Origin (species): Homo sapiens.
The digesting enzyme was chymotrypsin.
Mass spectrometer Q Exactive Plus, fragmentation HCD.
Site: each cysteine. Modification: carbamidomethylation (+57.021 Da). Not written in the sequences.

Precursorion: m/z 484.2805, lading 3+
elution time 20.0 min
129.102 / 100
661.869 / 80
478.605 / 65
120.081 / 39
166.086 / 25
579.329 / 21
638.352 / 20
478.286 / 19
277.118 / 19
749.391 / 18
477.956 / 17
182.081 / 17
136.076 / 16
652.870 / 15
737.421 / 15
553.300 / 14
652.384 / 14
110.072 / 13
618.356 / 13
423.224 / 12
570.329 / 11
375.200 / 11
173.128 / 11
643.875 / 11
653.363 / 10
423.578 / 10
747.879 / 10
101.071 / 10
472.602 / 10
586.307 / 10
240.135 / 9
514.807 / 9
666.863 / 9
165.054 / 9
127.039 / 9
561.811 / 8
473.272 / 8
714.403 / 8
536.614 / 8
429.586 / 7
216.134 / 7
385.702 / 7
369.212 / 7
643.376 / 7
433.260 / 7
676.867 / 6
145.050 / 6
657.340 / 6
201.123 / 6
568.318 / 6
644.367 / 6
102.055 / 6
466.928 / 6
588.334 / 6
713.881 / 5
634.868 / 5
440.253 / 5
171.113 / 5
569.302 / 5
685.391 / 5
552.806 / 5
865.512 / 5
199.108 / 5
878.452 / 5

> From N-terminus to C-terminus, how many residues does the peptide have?
The peptide has 12 residues.

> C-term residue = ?
Phenylalanine (F).

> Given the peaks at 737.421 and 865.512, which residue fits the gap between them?
The separation is 128.091, consistent with lysine (K) at residue mass 128.095.

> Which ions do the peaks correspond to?
| m/z | ion |
|---|---|
| 101.071 | imm(Q) |
| 102.055 | imm(E) |
| 120.081 | imm(F) |
| 166.086 | y1 |
| 173.128 | int. SL-CO |
| 199.108 | b2-NH3 |
| 201.123 | int. SL |
| 216.134 | b2 |
| 277.118 | y2-H2O |
| 369.212 | y6++ |
| 423.224 | y3 |
| 433.260 | y7++ |
| 440.253 | b4-NH3 |
| 473.272 | int. SKKE |
| 478.605 | precursor-NH3+++ |
| 514.807 | b9++ |
| 552.806 | y9-H2O++ |
| 553.300 | y9-NH3++ |
| 561.811 | y9++ |
| 618.356 | y10++ |
| 634.868 | b11-NH3++ |
| 638.352 | y5 |
| 643.376 | b11++ |
| 652.870 | y11-H2O++ |
| 653.363 | y11-NH3++ |
| 661.869 | y11++ |
| 737.421 | y6 |
| 865.512 | y7 |

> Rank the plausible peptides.
* KSLQEKVSKKEF, 99%

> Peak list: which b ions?
b2, b9 and b11.

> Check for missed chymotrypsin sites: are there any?
Missed cleavages: 1; C-terminal to L3.